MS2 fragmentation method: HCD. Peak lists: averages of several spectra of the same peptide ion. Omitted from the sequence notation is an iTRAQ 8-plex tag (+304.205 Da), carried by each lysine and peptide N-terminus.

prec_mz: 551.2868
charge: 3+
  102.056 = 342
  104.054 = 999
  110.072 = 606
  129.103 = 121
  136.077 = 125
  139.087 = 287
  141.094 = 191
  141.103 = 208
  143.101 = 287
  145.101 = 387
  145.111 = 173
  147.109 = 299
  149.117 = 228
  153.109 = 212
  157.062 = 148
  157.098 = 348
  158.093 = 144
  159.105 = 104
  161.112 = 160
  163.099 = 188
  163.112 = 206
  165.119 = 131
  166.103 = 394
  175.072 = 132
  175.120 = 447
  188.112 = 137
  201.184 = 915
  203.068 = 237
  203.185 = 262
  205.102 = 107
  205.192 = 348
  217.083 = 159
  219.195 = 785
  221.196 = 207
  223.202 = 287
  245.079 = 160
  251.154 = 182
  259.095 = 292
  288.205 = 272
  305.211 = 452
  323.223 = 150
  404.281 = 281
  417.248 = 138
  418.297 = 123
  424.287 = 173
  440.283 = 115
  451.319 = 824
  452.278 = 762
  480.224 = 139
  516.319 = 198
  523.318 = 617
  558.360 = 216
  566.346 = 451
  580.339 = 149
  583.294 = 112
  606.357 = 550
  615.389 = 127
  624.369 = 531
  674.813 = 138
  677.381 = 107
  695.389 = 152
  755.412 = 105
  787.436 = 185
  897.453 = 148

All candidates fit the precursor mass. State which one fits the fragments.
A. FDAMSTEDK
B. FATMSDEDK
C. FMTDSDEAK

Option B: FATMSDEDK.

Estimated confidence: near certain
Fragment assignments: imm(E) 102.056, imm(M) 104.054, intact tag 305.211, a1 424.287, y1 451.319, b1 452.278, b2 523.318, y2 566.346, b3-H2O 606.357, b3 624.369, y3-H2O 677.381, y3 695.389, b4 755.412, y5 897.453